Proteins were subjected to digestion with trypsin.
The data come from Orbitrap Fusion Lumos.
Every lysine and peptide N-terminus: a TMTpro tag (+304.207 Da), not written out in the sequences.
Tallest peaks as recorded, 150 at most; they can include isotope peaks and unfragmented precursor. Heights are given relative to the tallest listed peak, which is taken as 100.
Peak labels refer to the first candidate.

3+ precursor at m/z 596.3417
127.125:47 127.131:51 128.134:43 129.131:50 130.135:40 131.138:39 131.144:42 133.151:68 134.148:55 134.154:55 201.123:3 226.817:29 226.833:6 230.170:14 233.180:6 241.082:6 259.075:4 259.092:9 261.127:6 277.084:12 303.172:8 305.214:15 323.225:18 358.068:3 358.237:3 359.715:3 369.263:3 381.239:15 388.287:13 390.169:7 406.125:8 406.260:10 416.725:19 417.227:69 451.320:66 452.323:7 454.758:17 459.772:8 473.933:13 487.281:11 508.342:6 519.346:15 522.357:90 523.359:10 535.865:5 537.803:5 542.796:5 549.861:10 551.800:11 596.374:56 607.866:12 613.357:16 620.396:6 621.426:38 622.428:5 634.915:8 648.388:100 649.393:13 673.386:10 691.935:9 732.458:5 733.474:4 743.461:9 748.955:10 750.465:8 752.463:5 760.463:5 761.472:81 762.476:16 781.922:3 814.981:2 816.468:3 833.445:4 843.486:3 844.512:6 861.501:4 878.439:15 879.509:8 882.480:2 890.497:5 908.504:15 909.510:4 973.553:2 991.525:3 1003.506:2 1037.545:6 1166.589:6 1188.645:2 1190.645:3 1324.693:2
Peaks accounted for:
  451.320 y1
  522.357 y2
  621.426 y3
  750.465 y4
  879.509 y5
  406.260 b1
  519.346 b2
  648.388 b3
  761.472 b4
  908.504 b5
  1037.545 b6
  1166.589 b7
  732.458 y4-18
  861.501 y5-18
  743.461 b4-18
  844.512 b5-64
  890.497 b5-18
  973.553 b6-64
  620.396 a3
  733.474 a4
  241.082 int. EE-18
  259.075 int. M(+15.99)E-18
  259.092 int. EE
  261.127 int. LM(+15.99)
  277.084 int. M(+15.99)E
  390.169 int. ELM(+15.99)
  406.125 int. M(+15.99)EE
  305.214 tag ion
  127.125 reporter
  127.131 reporter
  128.134 reporter
  129.131 reporter
  130.135 reporter
  131.138 reporter
  131.144 reporter
  133.151 reporter
  134.148 reporter
  134.154 reporter
  452.323 y1 M+1
  523.359 y2 M+1
  622.428 y3 M+1
  649.393 b3 M+1
  762.476 b4 M+1
  909.510 b5 M+1
Best match: TLELM(+15.99)EEVAK (prob. 99%)
Calculated mass: 1786.0043 Da
Explained intensity: 70%
Cleavages seen: 9 of 9